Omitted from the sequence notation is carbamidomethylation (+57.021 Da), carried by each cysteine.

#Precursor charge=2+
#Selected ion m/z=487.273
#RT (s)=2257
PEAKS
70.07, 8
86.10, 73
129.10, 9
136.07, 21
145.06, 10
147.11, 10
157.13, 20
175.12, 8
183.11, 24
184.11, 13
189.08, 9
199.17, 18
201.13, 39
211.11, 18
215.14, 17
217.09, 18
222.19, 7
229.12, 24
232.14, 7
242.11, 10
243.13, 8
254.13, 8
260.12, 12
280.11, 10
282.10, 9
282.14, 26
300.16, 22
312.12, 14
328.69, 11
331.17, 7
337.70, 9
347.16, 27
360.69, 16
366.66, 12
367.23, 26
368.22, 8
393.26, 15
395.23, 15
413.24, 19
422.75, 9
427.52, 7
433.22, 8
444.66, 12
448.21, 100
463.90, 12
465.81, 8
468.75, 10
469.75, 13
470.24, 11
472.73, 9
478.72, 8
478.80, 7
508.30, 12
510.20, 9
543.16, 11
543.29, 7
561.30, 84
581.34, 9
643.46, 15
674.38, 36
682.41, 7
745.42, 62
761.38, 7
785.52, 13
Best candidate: EVALLTDGR [0.90]
Theoretical neutral mass: 972.5240 Da
Matched intensity: 56%
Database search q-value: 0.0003
Observed mass: 972.531 Da
Ion assignments: 175.12: y1 | 232.14: y2 | 347.16: y3 | 448.21: y4 | 561.30: y5 | 674.38: y6 | 337.70: y6^2 | 745.42: y7 | 422.75: y8^2 | 229.12: b2 | 300.16: b3 | 413.24: b4 | 543.29: y5-18 | 328.69: y6-18^2 | 211.11: b2-18 | 282.14: b3-18 | 395.23: b4-18 | 508.30: b5-18 | 201.13: a2 | 215.14: int LT | 86.10: imm L/I

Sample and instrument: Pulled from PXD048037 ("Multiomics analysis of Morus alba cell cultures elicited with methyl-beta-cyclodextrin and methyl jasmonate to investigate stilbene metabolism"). The biological material was derived from Morus alba. Conditions of this sample: material: suspension culture cells; extract: total protein, phenol extraction, tryptic digest. Proteolysis was carried out with trypsin. Instrument: 6550 iFunnel Q-TOF LC/MS, CID.